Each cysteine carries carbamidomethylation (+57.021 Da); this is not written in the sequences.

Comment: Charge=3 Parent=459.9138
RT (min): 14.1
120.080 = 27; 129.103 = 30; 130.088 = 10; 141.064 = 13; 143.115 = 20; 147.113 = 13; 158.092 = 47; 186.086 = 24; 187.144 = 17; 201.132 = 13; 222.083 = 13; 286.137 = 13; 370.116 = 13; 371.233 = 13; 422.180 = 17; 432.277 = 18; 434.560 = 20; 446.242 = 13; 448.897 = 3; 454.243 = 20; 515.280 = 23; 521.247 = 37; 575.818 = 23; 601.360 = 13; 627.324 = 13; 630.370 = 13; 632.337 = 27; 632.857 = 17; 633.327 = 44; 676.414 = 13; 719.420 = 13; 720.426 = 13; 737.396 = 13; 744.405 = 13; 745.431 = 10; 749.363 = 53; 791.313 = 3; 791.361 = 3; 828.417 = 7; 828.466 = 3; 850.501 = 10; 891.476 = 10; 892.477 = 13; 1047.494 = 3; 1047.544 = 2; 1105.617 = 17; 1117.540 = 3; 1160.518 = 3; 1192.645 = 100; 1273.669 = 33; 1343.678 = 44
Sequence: NASTIFNKFHAK
Confidence in the match: almost certain, 99%
Runners-up: none
Modifications: none; Elemental formula: C63H96N18O17; Calculated monoisotopic mass: 1376.7201 Da; Mass error: -0.4 ppm; Matched intensity: 38%; Backbone bonds with an ion: 7 of 11; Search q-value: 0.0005; Order not shown by the fragments: T4-I5, K8-A11
Matched peaks: 120.080 is F immonium, 129.103 is y1-H2O, 130.088 is y1-NH3, 147.113 is y1, 158.092 is a2, 186.086 is b2, 446.242 is y7^2+, 454.243 is prec-NH3^3+, 630.370 is y5, 632.337 is y11^2+, 744.405 is y6, 891.476 is y7, 1105.617 is y9, 1192.645 is y10

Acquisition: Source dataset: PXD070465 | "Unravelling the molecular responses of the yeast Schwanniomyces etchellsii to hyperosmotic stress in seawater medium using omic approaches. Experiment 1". Sample conditions: organism: Schwanniomyces etchellsii; strain: CECT 11406; material: yeast cells. Digestion protease: trypsin. The mass spectrometer was TripleTOF 6600+.